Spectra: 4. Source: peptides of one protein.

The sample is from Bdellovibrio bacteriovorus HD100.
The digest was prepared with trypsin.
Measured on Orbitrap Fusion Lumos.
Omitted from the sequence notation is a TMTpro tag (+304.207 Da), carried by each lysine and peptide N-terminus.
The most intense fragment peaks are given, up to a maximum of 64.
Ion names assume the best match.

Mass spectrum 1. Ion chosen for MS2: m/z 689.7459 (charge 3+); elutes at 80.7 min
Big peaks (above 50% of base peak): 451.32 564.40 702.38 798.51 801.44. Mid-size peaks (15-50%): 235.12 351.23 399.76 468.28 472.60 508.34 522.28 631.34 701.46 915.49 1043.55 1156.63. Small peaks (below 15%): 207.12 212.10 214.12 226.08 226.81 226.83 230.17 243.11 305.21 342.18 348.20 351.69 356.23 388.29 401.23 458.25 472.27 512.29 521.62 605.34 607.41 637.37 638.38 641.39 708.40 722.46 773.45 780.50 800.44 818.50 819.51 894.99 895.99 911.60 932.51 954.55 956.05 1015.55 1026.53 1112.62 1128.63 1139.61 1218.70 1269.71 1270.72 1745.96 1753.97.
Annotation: 207.12 = int PH-CO; 214.12 = int VN; 235.12 = int PH; 243.11 = int NQ; 305.21 = whole tag; 342.18 = int VNQ; 348.20 = int IPH; 351.23 = y3++; 399.76 = y4++; 451.32 = y1; 468.28 = b1; 564.40 = y2; 631.34 = b2; 701.46 = y3; 702.38 = b3; 773.45 = a4; 780.50 = y4-H2O; 798.51 = y4; 800.44 = b11-NH3++; 801.44 = b4; 911.60 = y5; 915.49 = b5; 1015.55 = a6; 1026.53 = b6-NH3; 1043.55 = b6; 1128.63 = a7; 1139.61 = b7-NH3; 1156.63 = b7; 1269.71 = b8; 1270.72 = b8 M+1
Proposed peptide: YYAVNQIIPHLK
Est. probability: 0.99

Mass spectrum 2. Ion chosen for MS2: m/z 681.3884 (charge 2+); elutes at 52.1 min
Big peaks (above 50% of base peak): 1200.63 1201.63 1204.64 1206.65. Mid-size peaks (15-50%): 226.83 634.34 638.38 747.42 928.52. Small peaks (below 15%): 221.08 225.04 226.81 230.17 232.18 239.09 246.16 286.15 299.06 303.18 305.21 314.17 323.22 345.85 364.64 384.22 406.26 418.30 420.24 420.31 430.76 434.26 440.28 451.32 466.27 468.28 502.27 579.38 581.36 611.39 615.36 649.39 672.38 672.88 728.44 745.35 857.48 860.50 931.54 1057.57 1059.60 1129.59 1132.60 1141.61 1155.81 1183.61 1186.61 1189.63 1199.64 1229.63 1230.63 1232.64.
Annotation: 286.15 = y3-NH3; 303.18 = y3; 305.21 = whole tag; 314.17 = int AEI; 384.22 = int IAQA; 406.26 = a1; 420.24 = y8-H2O++; 434.26 = b1; 502.27 = y5; 615.36 = y6; 634.34 = b3; 672.38 = precursor-H2O++; 672.88 = precursor-NH3++; 728.44 = y7; 747.42 = b4; 857.48 = y8; 860.50 = b5; 928.52 = y9; 931.54 = b6; 1059.60 = b7
Proposed peptide: EAEIIAQAGR
Est. probability: 0.99

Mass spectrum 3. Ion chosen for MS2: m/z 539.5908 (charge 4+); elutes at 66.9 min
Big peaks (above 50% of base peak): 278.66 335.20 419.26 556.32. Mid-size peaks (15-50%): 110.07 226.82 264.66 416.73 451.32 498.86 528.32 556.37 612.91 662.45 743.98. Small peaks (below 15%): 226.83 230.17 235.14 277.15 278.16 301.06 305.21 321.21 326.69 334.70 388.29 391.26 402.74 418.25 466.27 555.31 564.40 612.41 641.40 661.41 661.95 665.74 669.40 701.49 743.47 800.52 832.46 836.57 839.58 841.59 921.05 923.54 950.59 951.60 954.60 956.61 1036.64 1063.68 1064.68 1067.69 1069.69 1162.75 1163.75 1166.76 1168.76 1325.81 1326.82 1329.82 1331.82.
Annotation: 110.07 = imm. H; 277.15 = int LY; 278.66 = b2++; 305.21 = whole tag; 326.69 = b3-NH3++; 335.20 = b3++; 391.26 = a1; 416.73 = b4++; 419.26 = b1; 451.32 = y1; 466.27 = b5++; 498.86 = y3++; 528.32 = a2; 556.32 = b2; 556.37 = y4++; 564.40 = y2; 612.91 = y5++; 641.40 = a3; 662.45 = y6++; 669.40 = b3; 743.98 = y7++; 800.52 = y8++; 832.46 = b4
Proposed peptide: NHLYVIDKLK
Est. probability: 0.99

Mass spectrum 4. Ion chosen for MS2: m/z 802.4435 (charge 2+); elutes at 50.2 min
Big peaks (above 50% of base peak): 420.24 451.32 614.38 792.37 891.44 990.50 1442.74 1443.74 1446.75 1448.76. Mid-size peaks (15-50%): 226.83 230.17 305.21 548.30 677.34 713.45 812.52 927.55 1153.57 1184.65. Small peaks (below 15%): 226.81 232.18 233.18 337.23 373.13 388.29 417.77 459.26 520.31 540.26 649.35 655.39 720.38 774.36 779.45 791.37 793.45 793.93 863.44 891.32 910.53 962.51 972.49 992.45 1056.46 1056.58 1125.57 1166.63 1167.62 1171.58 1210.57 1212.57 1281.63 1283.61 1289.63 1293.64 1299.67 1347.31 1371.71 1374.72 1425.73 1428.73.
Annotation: 305.21 = whole tag; 373.13 = int QED; 420.24 = b1; 451.32 = y1; 520.31 = a2; 548.30 = b2; 614.38 = y2; 649.35 = a3; 677.34 = b3; 713.45 = y3; 774.36 = b4-H2O; 792.37 = b4; 793.93 = precursor-NH3++; 812.52 = y4; 863.44 = a5; 891.44 = b5; 910.53 = y5-NH3; 927.55 = y5; 962.51 = a6; 972.49 = b6-H2O; 990.50 = b6; 1056.58 = y6; 1125.57 = a7; 1153.57 = b7; 1166.63 = y7-H2O; 1167.62 = y7-NH3; 1184.65 = y7
Proposed peptide: DQEDVVYK
Est. probability: 0.99

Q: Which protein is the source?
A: Protein translocase subunit SecA (secA, Q6MR29).

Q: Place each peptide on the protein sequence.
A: YYAVNQIIPHLK (236-247), DQEDVVYK (404-411), EAEIIAQAGR (469-478), NHLYVIDKLK (758-767).

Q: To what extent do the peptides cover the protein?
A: The sequence coverage is 40 of 889 residues, equal to 4%.